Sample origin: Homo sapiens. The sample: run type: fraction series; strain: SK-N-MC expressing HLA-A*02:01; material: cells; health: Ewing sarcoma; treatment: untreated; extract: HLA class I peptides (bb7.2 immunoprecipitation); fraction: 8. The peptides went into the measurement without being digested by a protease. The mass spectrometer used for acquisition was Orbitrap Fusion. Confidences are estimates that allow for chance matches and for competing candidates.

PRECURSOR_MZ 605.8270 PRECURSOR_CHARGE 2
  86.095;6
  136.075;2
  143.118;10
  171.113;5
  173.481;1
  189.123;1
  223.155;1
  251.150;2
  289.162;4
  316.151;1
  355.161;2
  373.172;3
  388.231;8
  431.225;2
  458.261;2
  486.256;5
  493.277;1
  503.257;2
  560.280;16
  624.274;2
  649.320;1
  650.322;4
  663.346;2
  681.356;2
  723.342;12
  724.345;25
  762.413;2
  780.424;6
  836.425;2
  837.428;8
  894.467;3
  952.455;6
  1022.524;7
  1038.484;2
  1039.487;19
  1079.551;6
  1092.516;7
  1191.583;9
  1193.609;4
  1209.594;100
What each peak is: 189.12 y2, 431.23 y4, 251.15 b2, 493.28 b4, 681.36 b6, 780.42 b7, 894.47 b8, 1022.52 b9, 1079.55 b10, 663.35 b6-H2O, 762.41 b7-H2O, 503.26 b9-NH3^2+, 223.16 a2, 86.10 L/I immonium
Candidate: HLLESTVNQGL
Est. probability: 0.90
Molecular formula: C52H87N15O18; Calculated monoisotopic mass: 1209.6354 Da; Error: +3.4 ppm; Bond coverage: 7 of 10; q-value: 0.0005; Protein: Kinetochore protein NDC80 homolog (NDC80, O14777); Protein positions: 540-550
Probable co-eluting peptide: GLSDLYGDNRV [z=2] - 171.11 b2, 373.17 b4, 388.23 y3, 486.26 b5, 560.28 y5, 649.32 b6, 723.34 y6, 836.43 y7, 1038.48 y9